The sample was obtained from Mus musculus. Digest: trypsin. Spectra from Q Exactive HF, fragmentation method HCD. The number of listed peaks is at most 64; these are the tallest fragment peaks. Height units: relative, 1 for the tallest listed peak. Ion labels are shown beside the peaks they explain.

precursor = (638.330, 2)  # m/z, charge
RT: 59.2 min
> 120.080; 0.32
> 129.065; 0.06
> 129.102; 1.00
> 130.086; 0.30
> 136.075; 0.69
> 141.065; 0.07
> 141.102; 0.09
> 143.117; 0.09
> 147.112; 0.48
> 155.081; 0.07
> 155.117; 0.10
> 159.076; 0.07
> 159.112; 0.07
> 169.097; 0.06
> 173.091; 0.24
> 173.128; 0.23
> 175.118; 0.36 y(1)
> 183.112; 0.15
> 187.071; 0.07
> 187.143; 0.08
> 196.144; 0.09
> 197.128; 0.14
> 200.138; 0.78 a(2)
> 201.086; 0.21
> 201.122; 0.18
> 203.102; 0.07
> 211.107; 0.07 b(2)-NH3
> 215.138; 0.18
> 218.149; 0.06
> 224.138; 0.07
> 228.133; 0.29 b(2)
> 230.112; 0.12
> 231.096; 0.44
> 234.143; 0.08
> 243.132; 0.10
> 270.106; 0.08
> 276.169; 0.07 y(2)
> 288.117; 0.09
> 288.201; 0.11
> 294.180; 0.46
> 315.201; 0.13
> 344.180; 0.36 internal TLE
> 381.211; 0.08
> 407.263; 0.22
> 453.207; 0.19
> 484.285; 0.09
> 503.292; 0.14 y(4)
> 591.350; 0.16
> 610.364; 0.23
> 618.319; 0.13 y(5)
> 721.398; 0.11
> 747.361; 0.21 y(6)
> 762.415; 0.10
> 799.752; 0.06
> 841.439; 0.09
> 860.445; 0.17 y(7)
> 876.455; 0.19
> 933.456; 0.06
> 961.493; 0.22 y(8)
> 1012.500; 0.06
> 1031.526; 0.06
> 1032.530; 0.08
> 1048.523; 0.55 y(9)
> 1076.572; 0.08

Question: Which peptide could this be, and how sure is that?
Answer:
  NLSTLEDLNTR	very high

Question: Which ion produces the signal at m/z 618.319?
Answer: m/z 618.319, ion y(5), the last 5 residues (DLNTR), charge 1+.

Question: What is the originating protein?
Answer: Dystrophin (Dmd, P11531), residues 3006 to 3016.